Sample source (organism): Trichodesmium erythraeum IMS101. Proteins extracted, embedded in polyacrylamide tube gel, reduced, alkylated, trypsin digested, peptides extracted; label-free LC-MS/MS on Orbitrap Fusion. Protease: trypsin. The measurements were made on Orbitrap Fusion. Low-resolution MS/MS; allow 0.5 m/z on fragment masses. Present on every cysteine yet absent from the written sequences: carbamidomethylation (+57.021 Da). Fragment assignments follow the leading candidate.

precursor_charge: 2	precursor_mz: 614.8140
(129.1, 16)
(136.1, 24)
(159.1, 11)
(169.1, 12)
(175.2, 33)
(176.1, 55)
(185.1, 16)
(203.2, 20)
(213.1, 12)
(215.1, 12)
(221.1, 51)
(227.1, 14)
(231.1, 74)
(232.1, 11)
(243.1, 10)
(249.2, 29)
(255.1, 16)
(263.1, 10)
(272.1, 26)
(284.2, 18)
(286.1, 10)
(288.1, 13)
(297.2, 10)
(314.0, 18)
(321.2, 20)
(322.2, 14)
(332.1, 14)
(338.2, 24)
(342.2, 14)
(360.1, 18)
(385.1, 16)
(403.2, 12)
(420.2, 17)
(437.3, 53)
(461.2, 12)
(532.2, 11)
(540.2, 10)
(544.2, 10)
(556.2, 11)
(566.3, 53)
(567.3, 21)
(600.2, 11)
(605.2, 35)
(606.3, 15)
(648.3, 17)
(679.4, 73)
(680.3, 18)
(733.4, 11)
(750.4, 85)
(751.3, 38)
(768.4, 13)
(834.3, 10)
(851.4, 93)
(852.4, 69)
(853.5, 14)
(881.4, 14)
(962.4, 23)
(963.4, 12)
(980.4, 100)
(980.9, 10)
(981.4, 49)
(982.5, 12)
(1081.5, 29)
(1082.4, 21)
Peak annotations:
175.2  y1+ +R
338.2  y2+ +Y
437.3  y3+ +V
566.3  y4+ +E
679.4  y5+ +L
750.4  y6+ +A
851.4  y7+ +T
980.4  y8+ +E
1081.5  y9+ +T
249.2  b2+ +FT
321.2  y2-NH3+
420.2  y3-NH3+
733.4  y6-NH3+
962.4  y8-H2O+
231.1  b2-H2O+
360.1  b3-H2O+
461.2  b4-H2O+
532.2  b5-H2O+
221.1  a2+
136.1  Imm-Y
567.3  y4+ isotope
680.3  y5+ isotope
751.3  y6+ isotope
1082.4  y9+ isotope
Likeliest peptide: FTETALEVYR
Confidence: very high
Could also be: nothing close
Elemental formula: C56H85N13O18; Calculated monoisotopic mass: 1227.6136 Da; Error: -0.1 ppm; Matched intensity: 57%; Bonds covered: 9 of 9; Source protein: Uncharacterized protein (Tery_3052, Q10ZX4); Organism: Trichodesmium erythraeum; Observed mass: 1227.613 Da; Residues the ladder does not order: none